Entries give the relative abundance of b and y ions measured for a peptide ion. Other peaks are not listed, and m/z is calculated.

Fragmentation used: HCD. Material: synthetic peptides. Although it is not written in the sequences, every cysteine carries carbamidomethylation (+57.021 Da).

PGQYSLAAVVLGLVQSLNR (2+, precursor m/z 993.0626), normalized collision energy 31
```
• 175.119,12 [y1]
• 283.140,50 [b3]
• 289.162,9 [y2]
• 402.246,7 [y3]
• 446.203,33 [b4]
• 489.278,11 [y4]
• 617.337,28 [y5]
• 646.320,6 [b6]
• 716.405,29 [y6]
• 717.357,11 [b7]
• 788.394,21 [b8]
• 829.489,11 [y7]
• 886.510,87 [y8]
• 887.462,46 [b9]
• 986.531,25 [b10]
• 999.595,83 [y9]
• 1098.663,100 [y10]
• 1197.731,56 [y11]
• 1268.769,61 [y12]
• 1339.806,36 [y13]
```

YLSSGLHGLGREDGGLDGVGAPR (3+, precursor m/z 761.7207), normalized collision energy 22
```
• 277.155,37 [b2]
• 364.187,11 [b3]
• 400.230,9 [y4]
• 556.320,30 [y6]
• 635.831,5 [b12^2+]
• 649.826,6 [y13^2+]
• 671.347,9 [y7]
• 678.337,21 [y14^2+]
• 693.344,44 [b13^2+]
• 734.879,14 [y15^2+]
• 750.365,28 [b15^2+]
• 758.383,30 [b7]
• 763.390,70 [y16^2+]
• 806.908,15 [b16^2+]
• 831.919,69 [y17^2+]
• 864.421,36 [b17^2+]
• 888.461,10 [y18^2+]
• 898.474,25 [y10]
• 916.972,15 [y19^2+]
• 942.466,10 [b19^2+]
• 960.488,16 [y20^2+]
• 1004.004,100 [y21^2+]
```

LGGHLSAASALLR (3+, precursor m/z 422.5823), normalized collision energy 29
```
• 171.113,14 [b2]
• 175.119,32 [y1]
• 280.182,10 [y5^2+]
• 288.203,38 [y2]
• 318.677,7 [b7^2+]
• 351.219,39 [y7^2+]
• 365.193,31 [b4]
• 401.287,84 [y3]
• 472.324,62 [y4]
• 559.356,100 [y5]
• 576.828,43 [y12^2+]
• 630.393,27 [y6]
• 636.346,31 [b7]
• 707.383,29 [b8]
• 788.462,40 [y8]
• 901.547,19 [y9]
```

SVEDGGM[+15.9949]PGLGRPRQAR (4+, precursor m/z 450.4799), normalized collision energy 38
```
• 175.119,23 [y1]
• 187.108,30 [b2]
• 246.156,3 [y2]
• 314.188,12 [y5^2+]
• 369.888,72 [y10^3+]
• 374.215,6 [y3]
• 420.749,5 [y7^2+]
• 437.907,2 [y12^3+]
• 456.914,12 [y13^3+]
• 477.291,9 [y8^2+]
• 495.256,6 [y14^3+]
• 505.802,19 [y9^2+]
• 538.271,5 [y15^3+]
• 554.328,100 [y10^2+]
• 627.369,5 [y5]
• 627.846,2 [y11^2+]
• 684.867,4 [y13^2+]
```

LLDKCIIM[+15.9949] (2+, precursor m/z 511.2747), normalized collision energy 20
```
• 166.053,80 [y1]
• 227.175,46 [b2]
• 279.137,23 [y2]
• 342.202,6 [b3]
• 372.210,2 [b6^2+]
• 392.221,1 [y3]
• 398.191,1 [y6^2+]
• 428.752,4 [b7^2+]
• 454.733,7 [y7^2+]
• 470.297,2 [b4]
• 552.252,3 [y4]
• 630.328,7 [b5]
• 680.347,7 [y5]
• 743.412,25 [b6]
• 795.374,100 [y6]
• 856.496,65 [b7]
• 908.458,13 [y7]
```

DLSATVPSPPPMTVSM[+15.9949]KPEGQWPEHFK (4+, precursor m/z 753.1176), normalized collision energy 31
```
• 147.113,24 [y1]
• 229.118,34 [b2]
• 294.181,11 [y2]
• 316.150,17 [b3]
• 387.187,7 [b4]
• 431.240,7 [y3]
• 486.240,6 [y7^2+]
• 488.235,12 [b5]
• 587.304,9 [b6]
• 606.294,6 [y15^3+]
• 627.799,8 [y10^2+]
• 657.336,28 [y5]
• 682.326,23 [y17^3+]
• 714.676,40 [y18^3+]
• 747.027,100 [y19^3+]
• 808.880,10 [y13^2+]
• 843.415,10 [y6]
• 858.414,9 [y14^2+]
• 908.938,11 [y15^2+]
• 974.458,13 [y16^2+]
• 991.484,13 [b19^2+]
• 1022.985,24 [y17^2+]
• 1071.511,19 [y18^2+]
• 1120.037,16 [y19^2+]
• 1254.590,23 [y10]
```

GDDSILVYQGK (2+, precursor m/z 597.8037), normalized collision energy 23
```
• 147.113,1 [y1]
• 173.056,6 [b2]
• 204.134,11 [y2]
• 288.083,9 [b3]
• 332.193,9 [y3]
• 354.208,1 [y6^2+]
• 375.115,17 [b4]
• 410.750,1 [y7^2+]
• 454.266,1 [y8^2+]
• 488.199,21 [b5]
• 495.256,51 [y4]
• 511.779,1 [y9^2+]
• 594.325,47 [y5]
• 601.283,12 [b6]
• 700.351,10 [b7]
• 707.409,100 [y6]
• 820.493,14 [y7]
• 863.415,2 [b8]
• 907.525,7 [y8]
• 991.473,1 [b9]
• 1022.552,4 [y9]
• 1048.495,1 [b10]
```

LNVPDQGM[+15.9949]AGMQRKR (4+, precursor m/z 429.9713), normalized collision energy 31
```
• 175.119,25 [y1]
• 228.134,100 [b2]
• 294.190,1 [y4^2+]
• 303.214,3 [y2]
• 327.203,27 [b3]
• 331.841,2 [y8^3+]
• 350.848,2 [y9^3+]
• 359.711,3 [y5^2+]
• 388.221,28 [y6^2+]
• 393.534,1 [y10^3+]
• 423.740,88 [y7^2+]
• 431.877,2 [y11^3+]
• 464.227,52 [y12^3+]
• 497.250,27 [y13^3+]
• 497.258,27 [y8^2+]
• 525.768,62 [y9^2+]
• 539.282,6 [b5]
• 589.798,23 [y10^2+]
• 647.311,29 [y11^2+]
• 695.838,18 [y12^2+]
• 724.362,4 [b7]
```